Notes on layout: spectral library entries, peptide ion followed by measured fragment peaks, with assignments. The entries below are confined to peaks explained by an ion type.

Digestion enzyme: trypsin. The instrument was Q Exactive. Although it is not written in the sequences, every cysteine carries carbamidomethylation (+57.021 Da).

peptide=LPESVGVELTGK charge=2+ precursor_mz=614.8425
102.055:6 <imm E>
129.102:73 <y1-H2O>
131.081:6 <int TG-CO>
147.112:14 <y1>
159.076:12 <int TG>
183.149:51 <a2>
197.128:8 <int LT-H2O>
199.107:57 <int PE-CO>
204.134:24 <y2>
211.144:37 <b2>
215.139:7 <int LT>
227.102:77 <int PE>
296.126:8 <int PES-H2O>
305.180:46 <y3>
314.134:44 <int PES>
340.189:9 <b3>
413.199:8 <int PESV>
418.267:26 <y4>
547.303:26 <y5>
549.295:14 <y11-H2O++>
558.301:67 <y11++>
646.371:7 <y6>
703.397:89 <y7>
802.459:30 <y8>
889.496:100 <y9>
1000.535:12 <y10-H2O>
1018.539:70 <y10>
1115.585:8 <y11>
Reliability: 0.99

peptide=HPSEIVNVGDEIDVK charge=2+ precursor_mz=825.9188
110.071:33 <imm H>
129.102:30 <y1-H2O>
130.086:12 <y1-NH3>
147.113:22 <y1>
235.119:100 <b2>
246.181:34 <y2>
302.098:4 <int GDE>
314.134:11 <int PSE>
330.165:4 <int SEI>
361.207:13 <y3>
451.189:3 <b4>
474.291:5 <y4>
564.272:6 <b5>
603.327:11 <y5>
645.335:5 <b6-H2O>
757.385:5 <y14++>
775.379:6 <y7>
777.389:4 <b7>
816.910:24 <precursor-H2O++>
858.451:4 <b8-H2O>
874.454:3 <y8>
988.496:7 <y9>
1030.478:5 <b10-H2O>
1087.554:14 <y10>
1159.521:7 <b11-H2O>
1177.536:5 <b11>
1387.634:6 <b13-H2O>
1398.694:6 <y13-H2O>
1405.647:5 <b13>
1416.712:14 <y13>
Reliability: 0.99